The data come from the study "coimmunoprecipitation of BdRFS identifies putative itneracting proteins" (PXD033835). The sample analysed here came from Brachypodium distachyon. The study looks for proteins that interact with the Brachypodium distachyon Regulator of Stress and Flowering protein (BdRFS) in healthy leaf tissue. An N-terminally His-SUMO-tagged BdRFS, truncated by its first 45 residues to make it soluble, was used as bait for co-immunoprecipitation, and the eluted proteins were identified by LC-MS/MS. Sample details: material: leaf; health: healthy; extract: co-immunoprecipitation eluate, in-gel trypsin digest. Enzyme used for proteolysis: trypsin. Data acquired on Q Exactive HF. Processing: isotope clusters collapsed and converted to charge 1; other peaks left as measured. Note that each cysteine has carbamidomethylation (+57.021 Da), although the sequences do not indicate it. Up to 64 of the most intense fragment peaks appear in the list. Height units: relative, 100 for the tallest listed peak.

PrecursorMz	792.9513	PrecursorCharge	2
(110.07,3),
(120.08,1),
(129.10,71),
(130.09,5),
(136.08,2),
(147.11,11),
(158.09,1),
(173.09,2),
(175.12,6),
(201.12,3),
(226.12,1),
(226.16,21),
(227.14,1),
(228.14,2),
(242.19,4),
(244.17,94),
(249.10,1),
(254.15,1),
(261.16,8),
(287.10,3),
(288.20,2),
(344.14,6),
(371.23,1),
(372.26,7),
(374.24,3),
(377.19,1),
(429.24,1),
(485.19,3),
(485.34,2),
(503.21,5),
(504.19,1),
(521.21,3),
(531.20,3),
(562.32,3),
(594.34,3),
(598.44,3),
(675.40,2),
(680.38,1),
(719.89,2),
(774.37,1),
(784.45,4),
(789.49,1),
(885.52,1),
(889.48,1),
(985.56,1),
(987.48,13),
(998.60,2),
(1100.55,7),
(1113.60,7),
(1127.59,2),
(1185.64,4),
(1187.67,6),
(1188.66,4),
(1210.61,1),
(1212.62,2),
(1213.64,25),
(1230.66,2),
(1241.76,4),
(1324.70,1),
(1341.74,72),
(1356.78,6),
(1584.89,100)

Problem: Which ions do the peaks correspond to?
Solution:
  147.11 y1
  244.17 y2
  372.26 y3
  485.34 y4
  1241.76 y11
  1356.78 y12
  344.14 b3
  987.48 b9
  1213.64 b11
  1341.74 b12
  129.10 y1-H2O
  130.09 y1-NH3
  226.16 y2-H2O
  227.14 y2-NH3
  201.12 a2
  1584.89 precursor
  242.19 LK internal

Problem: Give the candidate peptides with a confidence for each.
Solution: LDDITGRTDLLKPK [very strong]